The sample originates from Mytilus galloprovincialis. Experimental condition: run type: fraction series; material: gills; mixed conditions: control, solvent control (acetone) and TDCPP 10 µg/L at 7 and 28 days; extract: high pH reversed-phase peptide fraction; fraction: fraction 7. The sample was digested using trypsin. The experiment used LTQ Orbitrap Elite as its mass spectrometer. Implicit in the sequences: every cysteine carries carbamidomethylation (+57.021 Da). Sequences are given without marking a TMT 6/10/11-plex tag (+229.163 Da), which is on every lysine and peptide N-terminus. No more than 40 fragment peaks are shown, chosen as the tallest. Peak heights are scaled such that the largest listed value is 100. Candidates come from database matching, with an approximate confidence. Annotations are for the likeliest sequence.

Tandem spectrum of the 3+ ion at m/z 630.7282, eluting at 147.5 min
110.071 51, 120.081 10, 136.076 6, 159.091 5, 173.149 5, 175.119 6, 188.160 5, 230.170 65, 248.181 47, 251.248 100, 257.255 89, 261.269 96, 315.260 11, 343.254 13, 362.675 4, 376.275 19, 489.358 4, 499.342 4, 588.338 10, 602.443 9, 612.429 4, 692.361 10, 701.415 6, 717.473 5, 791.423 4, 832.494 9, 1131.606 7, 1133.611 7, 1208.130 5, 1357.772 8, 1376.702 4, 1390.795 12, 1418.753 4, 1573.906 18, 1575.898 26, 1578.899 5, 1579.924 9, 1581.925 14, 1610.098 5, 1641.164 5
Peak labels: 230.170 [cleaved tag], 376.275 [y1], 343.254 [b1], 315.260 [a1], 588.338 [b3], 832.494 [y5], 602.443 [y3], 701.415 [b4], 717.473 [y4], 489.358 [y2]
Match: IMNIKDDLIK [high]
PTMs: only the fixed ones
Molecular formula: C77[13C]12H155N16[15N]3O22S
Calculated mass: 1889.1628 Da
Protein match: Smoothelin (MGAL_10B010372, A0A8B6CU42)
Location: 1415-1424
Protein's organism: Mytilus galloprovincialis